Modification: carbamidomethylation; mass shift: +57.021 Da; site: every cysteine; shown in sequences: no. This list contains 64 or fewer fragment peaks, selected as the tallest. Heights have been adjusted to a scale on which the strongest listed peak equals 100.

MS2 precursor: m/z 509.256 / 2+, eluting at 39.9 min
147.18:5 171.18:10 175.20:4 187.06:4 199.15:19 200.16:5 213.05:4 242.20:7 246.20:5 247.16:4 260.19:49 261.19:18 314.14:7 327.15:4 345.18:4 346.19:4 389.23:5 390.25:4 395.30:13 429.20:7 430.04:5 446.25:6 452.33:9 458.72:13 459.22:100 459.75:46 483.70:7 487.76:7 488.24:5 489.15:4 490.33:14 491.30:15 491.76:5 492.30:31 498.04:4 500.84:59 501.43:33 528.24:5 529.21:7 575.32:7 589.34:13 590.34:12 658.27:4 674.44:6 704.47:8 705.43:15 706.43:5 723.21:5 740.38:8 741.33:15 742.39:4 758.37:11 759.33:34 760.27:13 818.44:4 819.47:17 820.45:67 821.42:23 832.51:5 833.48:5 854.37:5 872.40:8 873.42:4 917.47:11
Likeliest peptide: TPDDVTELK (secure, 99%)
PTMs: none; Molecular formula: C43H72N10O18; Theoretical neutral mass: 1016.5026 Da; Explained intensity: 33%; Cleavages seen: 8 of 8; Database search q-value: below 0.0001; From protein: Thioredoxin domain-containing protein (AB1Y20_000819, A0AB34K6I6); Precursor neutral mass: 1016.497 Da; Order taken from the database: none
Peak assignments: y8++ (459.22) | y2 (260.19) | b2 (199.15) | y7 (819.47) | y4 (490.33) | y5 (589.34) | b7 (758.37) | a2 (171.18) | b7-H2O (740.38) | y6 (704.47) | b3 (314.14) | b4 (429.20) | y2-H2O (242.20) | y1 (147.18) | b5 (528.24) | y3 (389.23)

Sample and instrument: This sample is of Prymnesium parvum origin. Recorded for this sample: strain: 12B1; material: lyophilized cell pellet; extract: tryptic peptides (urea/SDS lysate). Proteolytic enzyme: trypsin. Note that the data were acquired on Orbitrap Fusion with CID fragmentation. Fragment m/z values are accurate only to about 0.5.